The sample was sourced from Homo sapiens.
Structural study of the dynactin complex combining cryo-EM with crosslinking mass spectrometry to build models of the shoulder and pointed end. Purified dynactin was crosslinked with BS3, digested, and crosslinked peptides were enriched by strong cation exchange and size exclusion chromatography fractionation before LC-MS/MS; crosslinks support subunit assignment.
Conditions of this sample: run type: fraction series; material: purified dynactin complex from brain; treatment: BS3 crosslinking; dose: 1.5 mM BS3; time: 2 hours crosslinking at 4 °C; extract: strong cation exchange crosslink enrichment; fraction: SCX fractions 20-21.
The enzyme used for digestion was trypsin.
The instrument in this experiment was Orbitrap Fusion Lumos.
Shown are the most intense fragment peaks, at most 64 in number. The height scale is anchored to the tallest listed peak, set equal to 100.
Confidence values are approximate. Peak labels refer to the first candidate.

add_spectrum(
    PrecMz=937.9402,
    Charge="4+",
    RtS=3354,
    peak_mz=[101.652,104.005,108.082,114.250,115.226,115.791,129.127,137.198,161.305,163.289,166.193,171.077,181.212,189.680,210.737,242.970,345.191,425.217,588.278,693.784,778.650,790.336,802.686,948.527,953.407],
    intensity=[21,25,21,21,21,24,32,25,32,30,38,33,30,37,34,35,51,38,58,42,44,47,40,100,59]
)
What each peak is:
| m/z | ion |
|---|---|
| 425.217 | y3 |
| 588.278 | y4 |
| 790.336 | y6 |
| 948.527 | b8 |
| 953.407 | y7 |
Sequence: KHQVVQDLPPANTFVGTGDTTSTGSEQYSDYSYR
Confidence in the match: 60%
Also possible: another sequence or form, probability 40%
Observed mass: 3747.732 Da